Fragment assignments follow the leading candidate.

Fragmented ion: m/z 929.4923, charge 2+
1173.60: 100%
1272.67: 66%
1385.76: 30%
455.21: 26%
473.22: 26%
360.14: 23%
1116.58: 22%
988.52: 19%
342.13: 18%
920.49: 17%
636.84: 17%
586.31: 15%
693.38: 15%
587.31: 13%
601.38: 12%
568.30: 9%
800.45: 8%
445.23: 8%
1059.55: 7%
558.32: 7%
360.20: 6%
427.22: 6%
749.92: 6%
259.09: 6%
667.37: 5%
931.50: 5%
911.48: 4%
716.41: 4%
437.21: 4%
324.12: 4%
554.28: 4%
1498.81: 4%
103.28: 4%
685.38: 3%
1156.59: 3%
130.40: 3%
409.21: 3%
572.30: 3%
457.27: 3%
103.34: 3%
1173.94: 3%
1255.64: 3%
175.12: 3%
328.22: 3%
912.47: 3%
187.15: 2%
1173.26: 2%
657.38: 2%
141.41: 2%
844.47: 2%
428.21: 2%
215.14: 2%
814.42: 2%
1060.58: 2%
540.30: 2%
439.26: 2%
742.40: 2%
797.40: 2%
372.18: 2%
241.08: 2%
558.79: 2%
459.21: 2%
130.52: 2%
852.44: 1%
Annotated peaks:
| m/z | ion |
|---|---|
| 175.12 | y_1 +R |
| 360.20 | y_3 +NA |
| 601.38 | y_5 +KI |
| 716.41 | y_6 +D |
| 844.47 | y_7 +Q |
| 931.50 | y_8 +S |
| 988.52 | y_9 +G |
| 1059.55 | y_10 +A |
| 1116.58 | y_11 +G |
| 558.79 | y_11^2+ |
| 1173.60 | y_12 +G |
| 587.31 | y_12^2+ |
| 1272.67 | y_13 +V |
| 636.84 | y_13^2+ |
| 1385.76 | y_14 +I |
| 693.38 | y_14^2+ |
| 749.92 | y_15^2+ +I |
| 800.45 | y_16^2+ +T |
| 259.09 | b_2 +EE |
| 360.14 | b_3 +T |
| 473.22 | b_4 +I |
| 586.31 | b_5 +I |
| 685.38 | b_6 +V |
| 742.40 | b_7 +G |
| 1255.64 | y_13-NH3 |
| 241.08 | b_2-H2O |
| 342.13 | b_3-H2O |
| 455.21 | b_4-H2O |
| 568.30 | b_5-H2O |
| 667.37 | b_6-H2O |
| 445.23 | a_4 |
| 558.32 | a_5 |
| 920.49 | parent-H2O^2+ |
| 187.15 | internal TI-CO |
| 215.14 | internal TI |
| 328.22 | internal TII |
| 457.27 | internal ETII |
Candidates, best first:
- EETIIVGGAGSQDKINAR | 0.99
Molecular formula: C77H132N24O29; Precursor mass error: +5.8 ppm; Matched intensity: 87%; Backbone bonds with an ion: 14 of 17; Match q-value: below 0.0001

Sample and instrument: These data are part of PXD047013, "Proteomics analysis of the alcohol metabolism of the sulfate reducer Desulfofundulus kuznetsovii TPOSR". The sample was taken from Desulfofundulus sp. TPOSR. Protease for the digest: trypsin. Recorded with HCD fragmentation (instrument: Orbitrap Exploris 480).